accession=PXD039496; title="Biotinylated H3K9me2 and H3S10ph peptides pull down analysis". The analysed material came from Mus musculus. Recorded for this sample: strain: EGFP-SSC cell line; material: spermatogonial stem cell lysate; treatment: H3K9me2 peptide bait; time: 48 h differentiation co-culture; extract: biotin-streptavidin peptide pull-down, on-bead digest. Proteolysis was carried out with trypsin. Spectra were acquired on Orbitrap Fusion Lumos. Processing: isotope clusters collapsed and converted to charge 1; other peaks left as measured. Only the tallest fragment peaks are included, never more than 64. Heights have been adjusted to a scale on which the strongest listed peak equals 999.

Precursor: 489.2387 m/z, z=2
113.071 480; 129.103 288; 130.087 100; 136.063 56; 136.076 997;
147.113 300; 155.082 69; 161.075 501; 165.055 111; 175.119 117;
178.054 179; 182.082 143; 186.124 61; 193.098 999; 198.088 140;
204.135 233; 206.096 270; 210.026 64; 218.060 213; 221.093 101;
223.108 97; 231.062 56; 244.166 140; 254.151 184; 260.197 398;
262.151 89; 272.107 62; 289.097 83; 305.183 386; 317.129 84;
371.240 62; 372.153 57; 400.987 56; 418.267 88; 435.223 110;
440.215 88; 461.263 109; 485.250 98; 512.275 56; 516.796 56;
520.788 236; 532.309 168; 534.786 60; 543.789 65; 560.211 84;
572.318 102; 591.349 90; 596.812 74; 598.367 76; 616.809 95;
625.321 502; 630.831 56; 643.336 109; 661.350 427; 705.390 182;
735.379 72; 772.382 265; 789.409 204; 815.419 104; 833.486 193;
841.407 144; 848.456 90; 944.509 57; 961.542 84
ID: (cam)-MQENITGK
Assignment confidence: highly likely
Elemental formula: C39H68N12O15S
Backbone bonds with an ion: 7 of 7
Organism: Mus musculus
Identified fragments: 129.103: y1-H2O | 130.087: y1-NH3 | 147.113: y1 | 161.075: a1 | 186.124: y2-H2O | 204.135: y2 | 305.183: y3 | 317.129: b2 | 372.153: internal QEN | 418.267: y4 | 532.309: y5 | 560.211: b4 | 643.336: y6-H2O | 661.350: y6 | 772.382: y7-NH3 | 789.409: y7